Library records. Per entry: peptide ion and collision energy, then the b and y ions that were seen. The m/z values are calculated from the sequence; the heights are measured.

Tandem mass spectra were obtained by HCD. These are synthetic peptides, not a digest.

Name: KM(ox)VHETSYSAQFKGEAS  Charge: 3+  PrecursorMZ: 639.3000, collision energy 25
106.05 ... 4583 y1
177.09 ... 3013 y2
276.14 ... 403 b2
321.16 ... 945 b5^2+
371.68 ... 1727 b6^2+
383.69 ... 992 y7^2+
415.20 ... 2021 b7^2+
419.21 ... 511 y8^2+
462.72 ... 1154 y9^2+
491.25 ... 1171 y5
496.73 ... 3333 b8^2+
512.26 ... 936 b4
540.24 ... 5215 b9^2+
544.26 ... 1028 y10^2+
575.76 ... 3469 b10^2+
638.31 ... 4668 y6
639.79 ... 10000 b11^2+
641.31 ... 629 b5
702.82 ... 592 y13^2+
713.33 ... 1390 b12^2+
766.37 ... 4177 y7
771.35 ... 552 y14^2+
805.89 ... 582 b14^2+
829.39 ... 1042 b7
837.41 ... 3284 y8
870.41 ... 5332 b15^2+
894.40 ... 804 y16^2+
905.93 ... 5381 b16^2+
924.44 ... 3176 y9
992.45 ... 844 b8
1079.48 ... 572 b9
1174.54 ... 511 y11

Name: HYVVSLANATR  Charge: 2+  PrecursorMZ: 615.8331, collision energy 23
175.12 ... 238 y1
276.17 ... 97 y2
301.13 ... 10000 b2
347.20 ... 91 y3
385.71 ... 22 b7^2+
400.20 ... 3008 b3
416.24 ... 109 y8^2+
461.25 ... 356 y4
478.25 ... 35 b9^2+
499.27 ... 1608 b4
528.78 ... 41 b10^2+
532.28 ... 944 y5
547.30 ... 219 y10^2+
586.30 ... 381 b5
645.37 ... 649 y6
699.38 ... 211 b6
732.40 ... 2246 y7
770.42 ... 173 b7
831.47 ... 3142 y8
884.46 ... 46 b8
930.54 ... 6304 y9
955.50 ... 88 b9
1056.55 ... 55 b10
1093.60 ... 2188 y10

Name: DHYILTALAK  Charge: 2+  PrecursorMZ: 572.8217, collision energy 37
147.11 ... 1929 y1
218.15 ... 2312 y2
253.09 ... 10000 b2
331.23 ... 897 y3
402.27 ... 773 y4
416.16 ... 4609 b3
503.32 ... 1002 y5
515.31 ... 289 y9^2+
529.24 ... 1488 b4
616.40 ... 964 y6
642.32 ... 679 b5
729.49 ... 1160 y7
743.37 ... 461 b6
814.41 ... 450 b7
892.55 ... 1165 y8
927.49 ... 137 b8

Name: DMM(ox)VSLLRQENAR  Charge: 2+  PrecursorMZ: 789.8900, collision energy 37
175.12 ... 10000 y1
246.16 ... 609 y2
247.07 ... 3875 b2
360.20 ... 2051 y3
387.20 ... 774 y6^2+
394.11 ... 1831 b3
489.24 ... 662 y4
500.29 ... 1389 y8^2+
543.80 ... 598 y9^2+
593.34 ... 1632 y10^2+
617.30 ... 2412 y5
732.38 ... 1140 y12^2+

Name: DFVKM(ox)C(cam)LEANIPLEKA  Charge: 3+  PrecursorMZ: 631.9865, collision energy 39
218.15 ... 4426 y2
263.10 ... 4695 b2
279.17 ... 1387 y5^2+
347.19 ... 2612 y3
362.17 ... 1205 b3
399.17 ... 503 b6^2+
460.28 ... 1348 y4
490.27 ... 513 b4
520.23 ... 245 b8^2+
557.33 ... 10000 y5
637.30 ... 759 b5
670.41 ... 576 y6
784.46 ... 312 y7
797.33 ... 1897 b6
855.49 ... 728 y8
910.42 ... 485 b7
984.54 ... 417 y9
1039.46 ... 281 b8
1110.50 ... 121 b9
1224.54 ... 192 b10

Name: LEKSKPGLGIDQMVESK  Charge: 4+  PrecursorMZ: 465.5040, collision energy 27
147.11 ... 3838 y1
231.63 ... 986 y4^2+
234.14 ... 4900 y2
243.13 ... 2448 b2
297.15 ... 425 y5^2+
363.19 ... 4070 y3
371.23 ... 415 b3
380.22 ... 377 b11^3+
455.77 ... 1281 b9^2+
458.26 ... 391 b4
462.26 ... 10000 y4
512.31 ... 1599 b10^2+
569.83 ... 5591 b11^2+
582.64 ... 4202 y16^3+
593.30 ... 3765 y5
633.86 ... 5366 b12^2+
637.33 ... 613 y12^2+
699.38 ... 1608 b13^2+
910.54 ... 904 b9